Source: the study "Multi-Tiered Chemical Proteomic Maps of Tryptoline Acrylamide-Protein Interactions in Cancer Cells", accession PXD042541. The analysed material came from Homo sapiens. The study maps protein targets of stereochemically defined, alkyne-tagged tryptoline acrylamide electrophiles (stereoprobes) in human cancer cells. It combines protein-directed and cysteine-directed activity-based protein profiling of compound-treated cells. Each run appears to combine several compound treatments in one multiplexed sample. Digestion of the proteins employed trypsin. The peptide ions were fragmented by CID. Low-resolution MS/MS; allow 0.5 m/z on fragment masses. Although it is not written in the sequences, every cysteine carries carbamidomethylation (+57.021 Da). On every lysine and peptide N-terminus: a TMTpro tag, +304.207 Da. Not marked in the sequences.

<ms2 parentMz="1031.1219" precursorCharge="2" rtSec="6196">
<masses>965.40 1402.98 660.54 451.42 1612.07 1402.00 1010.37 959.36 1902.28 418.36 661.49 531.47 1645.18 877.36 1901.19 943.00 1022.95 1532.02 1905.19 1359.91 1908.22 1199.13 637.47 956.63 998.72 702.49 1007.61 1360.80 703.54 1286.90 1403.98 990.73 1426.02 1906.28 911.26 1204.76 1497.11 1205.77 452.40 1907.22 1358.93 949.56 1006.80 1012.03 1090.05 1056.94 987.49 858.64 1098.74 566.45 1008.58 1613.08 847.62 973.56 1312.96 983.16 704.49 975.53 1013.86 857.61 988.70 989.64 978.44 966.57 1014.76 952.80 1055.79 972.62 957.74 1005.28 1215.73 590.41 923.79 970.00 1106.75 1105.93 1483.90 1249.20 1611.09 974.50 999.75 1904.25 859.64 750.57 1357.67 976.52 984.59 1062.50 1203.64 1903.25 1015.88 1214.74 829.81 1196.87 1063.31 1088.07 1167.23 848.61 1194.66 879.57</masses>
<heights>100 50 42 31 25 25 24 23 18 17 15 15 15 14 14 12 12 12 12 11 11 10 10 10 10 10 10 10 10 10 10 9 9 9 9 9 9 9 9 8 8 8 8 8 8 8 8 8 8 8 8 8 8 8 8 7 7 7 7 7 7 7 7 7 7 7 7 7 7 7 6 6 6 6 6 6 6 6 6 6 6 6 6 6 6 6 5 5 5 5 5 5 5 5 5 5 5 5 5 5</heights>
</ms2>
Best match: LLEPAQVQQLADK (99%)
Molecular formula: C80[13C]14H159N19[15N]4O27; Share of listed intensity explained: 22%; Bond coverage: 9 of 12; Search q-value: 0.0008; Observed mass: 2060.229 Da
Labelled peaks:
451.42,y(1)
566.45,y(2)
637.47,y(3)
750.57,y(4)
1006.80,y(6)
1402.00,y(10)
418.36,b(1)
531.47,b(2)
660.54,b(3)
956.63,b(6)
1055.79,b(7)
1611.09,b(12)
1215.73,y(8)-H2O
1286.90,y(9)-H2O
452.40,y(1) 13C
661.49,b(3) 13C
957.74,b(6) 13C